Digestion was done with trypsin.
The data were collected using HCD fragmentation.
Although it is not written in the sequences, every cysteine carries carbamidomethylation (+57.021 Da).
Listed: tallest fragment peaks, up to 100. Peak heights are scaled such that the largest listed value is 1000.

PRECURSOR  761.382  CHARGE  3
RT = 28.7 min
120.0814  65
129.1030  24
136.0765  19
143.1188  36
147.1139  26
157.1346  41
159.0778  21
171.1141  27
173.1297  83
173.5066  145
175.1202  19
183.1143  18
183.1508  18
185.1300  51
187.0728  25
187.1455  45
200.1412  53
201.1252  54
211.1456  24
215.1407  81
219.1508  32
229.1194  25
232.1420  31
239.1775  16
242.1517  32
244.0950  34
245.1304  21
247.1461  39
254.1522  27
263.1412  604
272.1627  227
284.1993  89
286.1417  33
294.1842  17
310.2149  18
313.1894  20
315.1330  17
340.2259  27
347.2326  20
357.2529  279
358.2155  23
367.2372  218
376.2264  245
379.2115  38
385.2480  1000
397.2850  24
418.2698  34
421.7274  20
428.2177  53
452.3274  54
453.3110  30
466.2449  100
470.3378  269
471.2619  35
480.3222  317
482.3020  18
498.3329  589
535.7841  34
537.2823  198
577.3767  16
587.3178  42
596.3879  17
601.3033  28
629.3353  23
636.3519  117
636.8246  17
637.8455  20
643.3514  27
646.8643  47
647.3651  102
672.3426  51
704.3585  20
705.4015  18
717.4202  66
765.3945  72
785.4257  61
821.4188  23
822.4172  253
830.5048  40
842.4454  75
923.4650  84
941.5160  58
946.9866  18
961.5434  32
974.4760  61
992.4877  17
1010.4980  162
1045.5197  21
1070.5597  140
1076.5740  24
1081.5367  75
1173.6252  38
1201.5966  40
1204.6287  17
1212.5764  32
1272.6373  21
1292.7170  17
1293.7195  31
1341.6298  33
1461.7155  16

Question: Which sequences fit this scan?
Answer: LAGADPFLGVEMASTGEVASFGR, very high

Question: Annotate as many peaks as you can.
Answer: 120.0814 (Imm-F), 157.1346 (a2), 175.1202 (y1), 185.1300 (b2), 232.1420 (y2), 242.1517 (b3), 244.0950 (int. GAD), 286.1417 (int. GVE), 313.1894 (b4), 315.1330 (int. AGAD), 358.2155 (int. PFL), 379.2115 (y3), 428.2177 (b5), 466.2449 (y4), 537.2823 (y5), 636.3519 (y6), 643.3514 (int. PFLGVE), 672.3426 (b7), 765.3945 (y7), 785.4257 (b8), 822.4172 (y8), 842.4454 (b9), 923.4650 (y9), 941.5160 (b10), 992.4877 (y10-H2O), 1010.4980 (y10), 1070.5597 (b11), 1081.5367 (y11), 1201.5966 (b12), 1212.5764 (y12), 1272.6373 (b13), 1341.6298 (y13)

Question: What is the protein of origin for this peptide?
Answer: Carbamoyl phosphate synthase arginine-specific large chain (CPA2, P03965), residues 922 to 944.

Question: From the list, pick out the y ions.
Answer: y1, y2, y3, y4, y5, y6, y7, y8, y9, y10, y11, y12 and y13.